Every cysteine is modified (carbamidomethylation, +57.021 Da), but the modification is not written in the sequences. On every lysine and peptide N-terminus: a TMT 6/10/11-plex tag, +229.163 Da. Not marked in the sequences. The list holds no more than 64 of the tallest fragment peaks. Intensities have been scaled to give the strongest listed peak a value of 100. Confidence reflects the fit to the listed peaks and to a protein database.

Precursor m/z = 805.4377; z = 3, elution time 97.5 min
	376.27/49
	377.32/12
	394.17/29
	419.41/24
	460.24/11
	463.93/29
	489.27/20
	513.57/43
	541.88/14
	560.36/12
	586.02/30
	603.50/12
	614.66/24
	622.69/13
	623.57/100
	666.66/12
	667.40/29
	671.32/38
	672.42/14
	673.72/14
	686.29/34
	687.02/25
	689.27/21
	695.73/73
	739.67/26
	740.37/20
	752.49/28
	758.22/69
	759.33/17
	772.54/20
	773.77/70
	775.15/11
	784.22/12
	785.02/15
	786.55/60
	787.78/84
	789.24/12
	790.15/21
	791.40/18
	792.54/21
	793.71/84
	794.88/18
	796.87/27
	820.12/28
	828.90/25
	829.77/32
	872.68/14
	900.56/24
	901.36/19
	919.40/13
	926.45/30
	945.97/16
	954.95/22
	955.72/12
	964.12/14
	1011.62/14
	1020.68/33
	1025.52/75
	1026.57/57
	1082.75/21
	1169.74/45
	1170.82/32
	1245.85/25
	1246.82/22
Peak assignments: 376.27 [y1] | 489.27 [y2] | 560.36 [y3] | 689.27 [y4] | 786.55 [y5] | 900.56 [y6] | 623.57 [y9^2+] | 666.66 [y10^2+] | 695.73 [y11^2+] | 828.90 [y14^2+] | 872.68 [y15^2+] | 671.32 [b5] | 926.45 [b8] | 1025.52 [b9] | 541.88 [b10^2+] | 1169.74 [b11] | 740.37 [b6-H2O] | 758.22 [b14^2+ or b6] | 377.32 [y1 isotope] | 672.42 [b5 isotope] | 1026.57 [b9 isotope] | 1170.82 [b11 isotope]
Assignment: SPSGLSPAVGSPTM[Oxidation]NPEALK
Match probability: 0.99
PTMs: oxidation on M14
Molecular formula: C99[13C]8H178N24[15N]2O34S
Theoretical neutral mass: 2413.2929 Da
Cleavages seen: 12 of 19
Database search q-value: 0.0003
Observed mass: 2413.291 Da
Residues whose order the peaks leave open: S1-L5, P7-A8, P12-M14

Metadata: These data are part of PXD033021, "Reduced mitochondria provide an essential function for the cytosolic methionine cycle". Sample from Paratrimastix pyriformis. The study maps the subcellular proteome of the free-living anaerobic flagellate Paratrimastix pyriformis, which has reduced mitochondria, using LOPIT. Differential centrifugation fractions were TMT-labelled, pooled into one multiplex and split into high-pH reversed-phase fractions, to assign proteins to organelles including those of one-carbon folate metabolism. Conditions of this sample: material: cells; tmt channels: differential centrifugation subcellular fractions (LOPIT). Proteins were proteolysed with trypsin. Measured on Orbitrap Fusion (CID). Fragment m/z values are accurate only to about 0.5.